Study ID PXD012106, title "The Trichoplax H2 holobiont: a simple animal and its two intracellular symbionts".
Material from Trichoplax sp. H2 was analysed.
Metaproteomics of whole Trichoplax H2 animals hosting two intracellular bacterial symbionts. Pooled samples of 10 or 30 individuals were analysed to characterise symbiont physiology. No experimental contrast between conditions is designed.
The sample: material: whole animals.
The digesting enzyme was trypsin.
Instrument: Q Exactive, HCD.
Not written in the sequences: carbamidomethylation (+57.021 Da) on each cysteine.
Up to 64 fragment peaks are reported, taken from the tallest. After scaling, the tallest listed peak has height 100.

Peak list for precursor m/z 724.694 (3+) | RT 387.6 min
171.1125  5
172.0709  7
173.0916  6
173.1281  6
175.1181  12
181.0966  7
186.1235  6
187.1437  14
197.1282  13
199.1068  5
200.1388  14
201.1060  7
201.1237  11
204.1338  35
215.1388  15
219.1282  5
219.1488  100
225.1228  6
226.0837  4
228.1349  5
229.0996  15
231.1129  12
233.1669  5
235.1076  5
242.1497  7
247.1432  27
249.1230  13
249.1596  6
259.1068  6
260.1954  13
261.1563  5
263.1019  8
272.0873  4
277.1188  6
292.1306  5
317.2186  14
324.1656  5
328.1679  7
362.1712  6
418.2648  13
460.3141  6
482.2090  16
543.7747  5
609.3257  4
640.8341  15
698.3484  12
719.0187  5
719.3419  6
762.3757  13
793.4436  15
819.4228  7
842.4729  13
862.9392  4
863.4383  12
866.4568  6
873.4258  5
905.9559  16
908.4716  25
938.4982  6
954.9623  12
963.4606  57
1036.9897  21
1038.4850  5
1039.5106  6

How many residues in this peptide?
Residues: 19.

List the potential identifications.
VFDSSLQDGREPFEFTLGK
ID confidence: 99%
Alternatives: -

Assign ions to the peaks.
204.1338 is y2, 317.2186 is y3, 418.2648 is y4, 938.4982 is y8, 640.8341 is y11++, 698.3484 is y12++, 762.3757 is y13++, 905.9559 is y16++, 963.4606 is y17++, 1036.9897 is y18++, 247.1432 is b2, 362.1712 is b3, 186.1235 is y2-H2O, 201.1237 is y4-NH3++, 219.1488 is a2, 719.0187 is p-NH3+++, 171.1125 is internal LG, 187.1437 is internal TL-CO, 197.1282 is internal TL-H2O, 215.1388 is internal TL, 231.1129 is internal FT-H2O, 235.1076 is internal FD-CO, 242.1497 is internal LQ, 249.1230 is internal FT, 259.1068 is internal FE-H2O, 263.1019 is internal FD, 277.1188 is internal FE

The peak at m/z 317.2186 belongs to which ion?
The identity of the m/z 317.2186 peak is y3: the last 3 residues (LGK), charge 1+.